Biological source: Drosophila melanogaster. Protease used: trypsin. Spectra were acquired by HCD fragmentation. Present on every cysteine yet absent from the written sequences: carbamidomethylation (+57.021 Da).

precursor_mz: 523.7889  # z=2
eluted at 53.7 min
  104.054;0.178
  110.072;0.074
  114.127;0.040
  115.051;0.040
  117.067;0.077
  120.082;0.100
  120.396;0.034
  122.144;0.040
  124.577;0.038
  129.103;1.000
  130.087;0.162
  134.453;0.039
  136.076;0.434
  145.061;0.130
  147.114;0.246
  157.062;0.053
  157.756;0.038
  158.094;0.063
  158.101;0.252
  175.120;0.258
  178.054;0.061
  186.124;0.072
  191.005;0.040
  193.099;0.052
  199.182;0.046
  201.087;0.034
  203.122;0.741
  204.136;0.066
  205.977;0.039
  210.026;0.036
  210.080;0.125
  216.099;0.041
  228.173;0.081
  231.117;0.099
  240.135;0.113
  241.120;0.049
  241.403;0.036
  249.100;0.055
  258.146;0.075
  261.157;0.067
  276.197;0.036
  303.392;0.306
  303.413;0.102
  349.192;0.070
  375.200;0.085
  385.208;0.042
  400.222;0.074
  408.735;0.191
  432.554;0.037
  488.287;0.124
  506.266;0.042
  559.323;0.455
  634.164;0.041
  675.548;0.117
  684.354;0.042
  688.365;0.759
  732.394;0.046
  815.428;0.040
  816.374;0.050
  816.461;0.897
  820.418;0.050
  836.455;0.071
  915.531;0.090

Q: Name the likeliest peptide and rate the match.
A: MVKEALAER
Estimated confidence: very high
Other possibilities: n/a

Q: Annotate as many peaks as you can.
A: y1 = 175.120 | y3 = 375.200 | y4 = 488.287 | y5 = 559.323 | y6 = 688.365 | y7 = 816.461 | y7++ = 408.735 | y8 = 915.531 | b2 = 231.117 | y1-NH3 = 158.094 | y7-NH3++ = 400.222 | a2 = 203.122 | internal EA = 201.087 | internal VK = 228.173 | internal KE-H2O = 240.135 | internal KE = 258.146 | internal EALA = 385.208 | imm. M = 104.054

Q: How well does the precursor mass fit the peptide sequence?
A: We calculate m/z 523.7868, so the error is +4.0 ppm.

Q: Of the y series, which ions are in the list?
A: y1, y3, y4, y5, y6, y7 and y8.

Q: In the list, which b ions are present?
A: b2.

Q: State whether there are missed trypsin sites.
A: 1 missed: after K3.